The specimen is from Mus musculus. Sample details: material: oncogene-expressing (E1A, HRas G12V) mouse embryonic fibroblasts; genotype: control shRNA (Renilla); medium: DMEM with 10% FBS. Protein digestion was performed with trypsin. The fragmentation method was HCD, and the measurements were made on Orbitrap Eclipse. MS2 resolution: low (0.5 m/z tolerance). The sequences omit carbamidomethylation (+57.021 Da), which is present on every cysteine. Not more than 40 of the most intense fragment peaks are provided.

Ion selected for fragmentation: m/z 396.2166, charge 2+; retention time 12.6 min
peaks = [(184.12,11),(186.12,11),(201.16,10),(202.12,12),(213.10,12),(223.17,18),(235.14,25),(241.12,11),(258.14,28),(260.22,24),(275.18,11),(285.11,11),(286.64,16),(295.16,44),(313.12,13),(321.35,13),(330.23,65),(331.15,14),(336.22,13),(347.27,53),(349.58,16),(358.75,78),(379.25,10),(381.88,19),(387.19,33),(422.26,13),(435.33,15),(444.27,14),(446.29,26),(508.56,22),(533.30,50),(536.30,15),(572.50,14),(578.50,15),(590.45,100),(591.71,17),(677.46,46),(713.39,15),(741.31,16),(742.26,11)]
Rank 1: GGSGSVSLK, high
Elemental formula: C32H58N10O13; Theoretical neutral mass: 790.4185 Da; Precursor error: +0.2 ppm; Share of listed intensity explained: 45%; Bond coverage: 6 of 8; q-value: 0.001; From protein: DNA polymerase alpha subunit B (Pola2, P33611); Taxon: Mus musculus; Order taken from the database: L8-K9
Marked peaks:
- 184.12: b3-H2O
- 202.12: b3
- 241.12: b4-H2O
- 260.22: y2
- 330.23: y3-NH3 or y7-H2O++
- 347.27: y3
- 387.19: precursor-H2O++
- 446.29: y4
- 533.30: y5
- 590.45: y6
- 677.46: y7